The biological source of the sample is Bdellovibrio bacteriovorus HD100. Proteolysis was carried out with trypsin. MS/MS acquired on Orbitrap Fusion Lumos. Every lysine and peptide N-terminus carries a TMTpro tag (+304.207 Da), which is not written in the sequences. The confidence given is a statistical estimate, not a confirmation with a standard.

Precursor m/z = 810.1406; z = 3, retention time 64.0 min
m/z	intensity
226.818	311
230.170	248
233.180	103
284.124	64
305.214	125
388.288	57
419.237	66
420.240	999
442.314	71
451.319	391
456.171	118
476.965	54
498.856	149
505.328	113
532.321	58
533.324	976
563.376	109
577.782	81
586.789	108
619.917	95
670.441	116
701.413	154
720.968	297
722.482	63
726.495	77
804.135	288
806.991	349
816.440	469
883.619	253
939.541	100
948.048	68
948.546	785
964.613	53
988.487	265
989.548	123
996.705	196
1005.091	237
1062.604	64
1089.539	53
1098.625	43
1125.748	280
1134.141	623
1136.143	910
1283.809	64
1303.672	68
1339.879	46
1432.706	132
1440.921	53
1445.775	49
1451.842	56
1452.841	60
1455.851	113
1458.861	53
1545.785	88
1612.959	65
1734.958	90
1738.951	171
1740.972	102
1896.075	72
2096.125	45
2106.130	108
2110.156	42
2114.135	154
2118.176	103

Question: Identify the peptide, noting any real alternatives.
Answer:
  DIPADGDTTIEIKK: 99%

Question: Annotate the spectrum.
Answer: {"284.124": "int(PAD)", "305.214": "tag ion", "420.240": "b1", "442.314": "y2^2", "451.319": "y1", "456.171": "int(PADGD)", "498.856": "y3^2", "505.328": "a2", "533.324": "b2", "563.376": "y4^2", "619.917": "y5^2", "670.441": "y6^2", "701.413": "b4", "720.968": "y7^2", "804.135": "prec-H2O^3", "806.991": "y9^2", "816.440": "b5", "883.619": "y2", "939.541": "y12-H2O^2", "948.546": "y12^2", "988.487": "b7", "989.548": "b13^2", "996.705": "y3", "1005.091": "y13^2", "1089.539": "b8", "1125.748": "y4", "1303.672": "b10", "1339.879": "y6", "1432.706": "b11", "1440.921": "y7", "1545.785": "b12", "1612.959": "y9", "1896.075": "y12"}

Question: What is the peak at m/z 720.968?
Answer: That's y7^2 at m/z 720.968, in other words the last 7 residues (TTIEIKK), charge 2+.

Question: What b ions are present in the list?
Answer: b1, b2, b4, b5, b7, b8, b10, b11, b12 and b13.

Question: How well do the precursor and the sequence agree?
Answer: The calculated m/z comes out at 810.1420, for an error of -1.8 ppm.

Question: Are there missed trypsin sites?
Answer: 1, after K13.